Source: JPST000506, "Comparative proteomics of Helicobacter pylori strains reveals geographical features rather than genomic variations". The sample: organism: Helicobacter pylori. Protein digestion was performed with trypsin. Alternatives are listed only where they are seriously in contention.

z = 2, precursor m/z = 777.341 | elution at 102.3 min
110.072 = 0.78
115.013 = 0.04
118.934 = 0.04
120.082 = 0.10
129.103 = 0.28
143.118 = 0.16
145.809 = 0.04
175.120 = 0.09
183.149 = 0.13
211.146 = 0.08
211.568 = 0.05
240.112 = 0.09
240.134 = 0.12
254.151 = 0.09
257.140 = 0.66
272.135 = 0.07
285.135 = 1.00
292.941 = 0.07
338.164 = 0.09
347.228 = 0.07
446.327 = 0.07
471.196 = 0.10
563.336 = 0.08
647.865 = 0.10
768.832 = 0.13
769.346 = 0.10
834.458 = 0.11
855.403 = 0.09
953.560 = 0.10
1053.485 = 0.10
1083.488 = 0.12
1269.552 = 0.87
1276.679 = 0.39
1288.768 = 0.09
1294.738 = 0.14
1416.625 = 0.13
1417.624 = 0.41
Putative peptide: HFADNNFEEFQR
ID confidence: 0.90
Matched intensity: 58%; Bonds covered: 5 of 11; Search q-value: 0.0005; Taxon: Helicobacter pylori; Neutral mass: 1552.667 Da; Stretches of unproven order: A3-D4, F7-Q11
What each peak is:
110.072	imm(H)
120.082	imm(F)
175.120	y1
257.140	a2
285.135	b2
338.164	b3-H2O
471.196	b4
768.832	precursor-NH3^2+
855.403	y6
1083.488	y8
1269.552	y10
1416.625	y11